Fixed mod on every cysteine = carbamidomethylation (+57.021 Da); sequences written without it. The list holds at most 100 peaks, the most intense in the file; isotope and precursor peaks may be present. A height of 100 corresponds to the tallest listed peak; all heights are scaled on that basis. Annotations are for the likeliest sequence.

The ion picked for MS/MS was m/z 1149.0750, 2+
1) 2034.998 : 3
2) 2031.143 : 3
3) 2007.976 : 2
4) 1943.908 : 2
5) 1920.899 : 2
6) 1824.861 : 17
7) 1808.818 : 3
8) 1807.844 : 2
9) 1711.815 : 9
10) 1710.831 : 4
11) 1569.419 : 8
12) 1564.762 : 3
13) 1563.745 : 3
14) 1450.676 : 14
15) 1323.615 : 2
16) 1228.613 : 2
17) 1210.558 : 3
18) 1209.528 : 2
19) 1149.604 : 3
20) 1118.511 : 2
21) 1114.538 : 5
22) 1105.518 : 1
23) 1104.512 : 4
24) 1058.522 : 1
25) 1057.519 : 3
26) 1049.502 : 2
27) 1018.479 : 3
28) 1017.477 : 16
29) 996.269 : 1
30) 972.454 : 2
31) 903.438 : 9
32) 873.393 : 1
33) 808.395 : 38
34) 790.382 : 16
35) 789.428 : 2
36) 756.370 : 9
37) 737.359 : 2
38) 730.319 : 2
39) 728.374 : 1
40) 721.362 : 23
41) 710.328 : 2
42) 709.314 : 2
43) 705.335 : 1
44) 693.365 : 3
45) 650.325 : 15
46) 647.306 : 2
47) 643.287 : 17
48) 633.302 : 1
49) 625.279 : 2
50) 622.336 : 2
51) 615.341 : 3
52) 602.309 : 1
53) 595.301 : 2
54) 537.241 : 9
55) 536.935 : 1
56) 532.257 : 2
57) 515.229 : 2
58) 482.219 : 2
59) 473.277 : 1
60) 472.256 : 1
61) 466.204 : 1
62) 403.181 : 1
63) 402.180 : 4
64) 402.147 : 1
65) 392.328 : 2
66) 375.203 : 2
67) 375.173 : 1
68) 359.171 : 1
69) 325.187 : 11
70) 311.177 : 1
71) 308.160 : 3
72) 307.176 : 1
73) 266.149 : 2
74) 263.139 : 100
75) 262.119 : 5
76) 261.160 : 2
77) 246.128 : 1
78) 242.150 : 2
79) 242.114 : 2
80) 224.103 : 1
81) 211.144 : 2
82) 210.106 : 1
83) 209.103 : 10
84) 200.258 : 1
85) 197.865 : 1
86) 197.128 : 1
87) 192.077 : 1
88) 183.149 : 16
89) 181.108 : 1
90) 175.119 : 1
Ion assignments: 263.139 = y2+ +PF | 473.277 = y4+ +PI | 209.103 = b2+ +AH | 537.241 = b5+ +VND | 650.325 = b6+ +L | 721.362 = b7+ +A | 808.395 = b8+ +S | 1049.502 = b11+ +PGS | 1209.528 = b12+ +C | 1450.676 = b14+ +LQ | 1563.745 = b15+ +L | 1710.831 = b16+ +F | 1824.861 = b17+ +N | 2034.998 = b19+ +PI | 633.302 = b6-NH3+ | 790.382 = b8-H2O+ | 1807.844 = b17-NH3+ | 1057.519 = b20-H2O++ | 181.108 = a2+ | 693.365 = a7+ | 183.149 = int. PI-CO | 211.144 = int. PI | 224.103 = int. SPG-H2O | 242.114 = int. SPG | 242.150 = int. LQ | 261.160 = int. LF | 262.119 = int. FN | 325.187 = int. NPI | 359.171 = int. FNP | 375.203 = int. LFN | 402.147 = int. PGSC | 402.180 = int. CLQ | 466.204 = int. HVND | 472.256 = int. LFNP | 515.229 = int. PGSCL | 643.287 = int. PGSCLQ | 210.106 = b2+ 13C | 403.181 = int. CLQ 13C | 1564.762 = b15+ 13C
Interpretation: AHVNDLASPGSCLQLFNPIPF (confident, 99%)
Mass error: +1.9 ppm | Share of listed intensity explained: 71% | Bond coverage: 12 of 20 | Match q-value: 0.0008 | Protein: Putative collagen alpha-1(V) chain (G4V8A8) | Location: 1582-1602 | Observed mass: 2296.135 Da | Termini: one end was not made by the enzyme

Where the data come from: The sample analysed here came from Schistosoma mansoni. The sample: material: esophageal fragment; time: adult, 45 days after mouse infection. Digestion of the proteins employed trypsin.